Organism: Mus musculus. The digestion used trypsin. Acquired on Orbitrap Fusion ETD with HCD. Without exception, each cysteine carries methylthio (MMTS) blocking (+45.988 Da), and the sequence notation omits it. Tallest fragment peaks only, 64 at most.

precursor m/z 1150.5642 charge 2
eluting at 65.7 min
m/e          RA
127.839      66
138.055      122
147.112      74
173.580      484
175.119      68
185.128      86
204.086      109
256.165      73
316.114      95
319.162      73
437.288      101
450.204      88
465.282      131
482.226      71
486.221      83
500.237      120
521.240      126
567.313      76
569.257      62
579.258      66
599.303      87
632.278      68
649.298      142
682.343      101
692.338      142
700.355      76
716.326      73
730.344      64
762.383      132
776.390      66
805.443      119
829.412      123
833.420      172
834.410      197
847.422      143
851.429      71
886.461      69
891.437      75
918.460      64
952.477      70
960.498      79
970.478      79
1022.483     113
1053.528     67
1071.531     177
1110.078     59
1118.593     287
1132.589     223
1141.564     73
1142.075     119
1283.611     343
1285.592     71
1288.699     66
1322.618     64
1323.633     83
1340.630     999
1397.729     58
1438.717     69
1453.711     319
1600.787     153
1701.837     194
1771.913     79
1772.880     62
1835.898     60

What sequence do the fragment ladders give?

Since the precursor at m/z 1150.5642 has charge 2+, its neutral mass is 2299.114 Da.

y ions: C-terminus first, starting mass water plus a proton (19.018):
y1 147.112: +128.094 = K
y3 319.162: +172.050 = possibly D + G
y4 450.204: +131.042 = M
y5 521.240: +71.036 = A
y6 649.298: +128.058 = Q
y7 762.383: +113.085 = L/I
y8 833.420: +71.037 = A
y9 970.478: +137.058 = H
y10 1071.531: +101.053 = T
y12 1283.611: +212.080 = possibly D + P
y13 1340.630: +57.019 = G
y14 1453.711: +113.081 = L/I
y15 1600.787: +147.076 = F
y16 1701.837: +101.050 = T
From the last y ion up to MH+: 598.28 = residues left unassigned

For the b series, read from the N-terminus and start from a proton (1.007):
b2 185.128: +184.121 = possibly A + L/I
b3 256.165: +71.037 = A
b5 500.237: +244.072 = possibly D + E, or M(+15.99) + P
b6 599.303: +99.066 = V
b7 700.355: +101.052 = T
b8 847.422: +147.067 = F
b9 960.498: +113.076 = L/I

Partial sequence: <gap 184.121>A<gap 244.072>VTFLG<gap 212.080>THALQAM<gap 172.050>K. Read L as L or I.

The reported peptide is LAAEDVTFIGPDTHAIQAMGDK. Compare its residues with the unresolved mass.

LA weighs 184.121, for the gap of 184.121.
ED weighs 244.070, for the gap of 244.072.
PD weighs 212.080, for the gap of 212.080.
GD weighs 172.048, for the gap of 172.050.
Total: 2299.115 Da calculated, 2299.114 Da from the precursor.

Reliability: confident, 99%
Fragment assignments: {"y(1)": 147.112, "b(2)": 185.128, "b(3)": 256.165, "int AED": 316.114, "y(3)": 319.162, "y(4)": 450.204, "b(5)-H2O": 482.226, "b(5)": 500.237, "y(5)": 521.240, "b(6)": 599.303, "y(6)-NH3": 632.278, "y(6)": 649.298, "b(7)-H2O": 682.343, "b(7)": 700.355, "y(7)": 762.383, "b(8)-H2O": 829.412, "y(8)": 833.420, "b(8)": 847.422, "y(16)^2": 851.429, "y(9)-H2O": 952.477, "b(9)": 960.498, "y(9)": 970.478, "y(10)-H2O": 1053.528, "y(10)": 1071.531, "precursor-H2O^2": 1141.564, "precursor-H2O^2 M+1": 1142.075, "y(12)": 1283.611, "y(13)-H2O": 1322.618, "y(13)-H2O M+1": 1323.633, "y(13)": 1340.630, "y(14)": 1453.711, "y(15)": 1600.787, "y(16)": 1701.837}